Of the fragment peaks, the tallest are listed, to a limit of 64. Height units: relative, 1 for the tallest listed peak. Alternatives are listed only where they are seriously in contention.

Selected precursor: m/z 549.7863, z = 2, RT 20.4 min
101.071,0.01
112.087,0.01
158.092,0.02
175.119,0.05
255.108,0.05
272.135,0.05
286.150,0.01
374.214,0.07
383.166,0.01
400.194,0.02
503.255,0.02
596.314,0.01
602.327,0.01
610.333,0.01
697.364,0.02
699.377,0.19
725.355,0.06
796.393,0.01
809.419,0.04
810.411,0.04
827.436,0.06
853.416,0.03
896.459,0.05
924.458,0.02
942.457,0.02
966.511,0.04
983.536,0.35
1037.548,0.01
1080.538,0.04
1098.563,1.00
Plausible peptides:
1. DRQPVEAGAR (99%)
Modifications: none
Monoisotopic mass: 1097.5578 Da
Precursor mass error: +0.3 ppm
Matched intensity: 96%
Neutral mass: 1097.558 Da
Residues the ladder does not order: none
Explained peaks:
ion	m/z
imm Q	101.071
imm R-NH3	112.087
y1-NH3	158.092
y1	175.119
b2-NH3	255.108
b2	272.135
y3-NH3	286.150
y4	374.214
b3-NH3	383.166
b3	400.194
y5	503.255
b5	596.314
y6	602.327
a6	697.364
y7	699.377
b6	725.355
b7	796.393
y8-H2O	809.419
y8-NH3	810.411
y8	827.436
b8	853.416
a9	896.459
b9	924.458
y9-NH3	966.511
y9	983.536
parent	1098.563

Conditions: The sample was taken from Mus musculus. Heart proteins fractionated into myofilament and cytoplasmic fractions; digestion on S-Trap 96-well plates following the manufacturer's protocol; LC-MS/MS on a Q Exactive. Protease for the digest: trypsin. Acquisition instrument: Q Exactive.